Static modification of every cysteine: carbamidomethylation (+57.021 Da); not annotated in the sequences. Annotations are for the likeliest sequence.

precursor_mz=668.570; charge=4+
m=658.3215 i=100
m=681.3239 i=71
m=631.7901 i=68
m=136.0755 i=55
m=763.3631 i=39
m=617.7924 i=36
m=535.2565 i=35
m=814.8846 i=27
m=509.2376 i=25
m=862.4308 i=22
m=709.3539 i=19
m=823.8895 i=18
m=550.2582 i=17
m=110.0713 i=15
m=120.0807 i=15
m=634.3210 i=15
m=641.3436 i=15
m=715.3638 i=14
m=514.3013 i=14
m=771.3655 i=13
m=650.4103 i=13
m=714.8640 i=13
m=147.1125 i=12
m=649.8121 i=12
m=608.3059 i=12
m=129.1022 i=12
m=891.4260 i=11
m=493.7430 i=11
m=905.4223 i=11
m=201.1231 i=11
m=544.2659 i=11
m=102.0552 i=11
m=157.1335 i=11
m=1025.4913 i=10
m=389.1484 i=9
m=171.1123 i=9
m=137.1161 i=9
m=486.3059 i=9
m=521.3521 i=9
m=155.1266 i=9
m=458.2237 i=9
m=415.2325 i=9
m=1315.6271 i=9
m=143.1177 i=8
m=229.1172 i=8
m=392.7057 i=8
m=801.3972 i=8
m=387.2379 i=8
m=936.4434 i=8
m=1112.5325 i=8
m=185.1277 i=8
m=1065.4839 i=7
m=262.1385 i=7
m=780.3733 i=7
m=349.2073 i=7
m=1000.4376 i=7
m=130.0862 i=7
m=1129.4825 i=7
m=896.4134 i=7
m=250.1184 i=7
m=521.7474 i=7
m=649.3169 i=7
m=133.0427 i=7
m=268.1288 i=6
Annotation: 147.11 y1 +K | 262.14 y2 +D | 535.26 y4 +CL | 268.13 y4^2 | 634.32 y5 +V | 763.36 y6 +E | 862.43 y7 +V | 1025.49 y8 +Y | 1112.53 y9 +S | 392.71 b6^2 | 521.75 b8^2 +EE | 550.26 b9^2 +G | 631.79 b10^2 +Y | 681.32 b11^2 +V | 780.37 b13^2 +PT | 823.89 b14^2 +S | 905.42 b15^2 +Y | 129.10 y1-H2O | 130.09 y1-NH3 | 896.41 b7-NH3 | 771.37 b13-H2O^2 | 814.88 b14-H2O^2 | 201.12 int(VE-CO) | 229.12 int(VE) | 389.15 int(EVC) | 102.06 immonium E | 133.04 immonium C(cam) | 136.08 immonium Y
Plausible peptides:
1. IRRNEDEEGYVPTSYVEVCLDK | very high, 99%
Modifications: only the fixed ones | Elemental formula: C114H179N31O41S | Cleavages seen: 13 of 21 | From protein: Formin-binding protein 1 (FNBP1, Q96RU3) | Position in protein: 591-612 | Organism: Homo sapiens | Residues whose order the peaks leave open: I1-D6, P12-T13, C19-L20

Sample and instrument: Species of origin: Homo sapiens. Protein cleavage by trypsin. For these spectra the fragmentation method was HCD.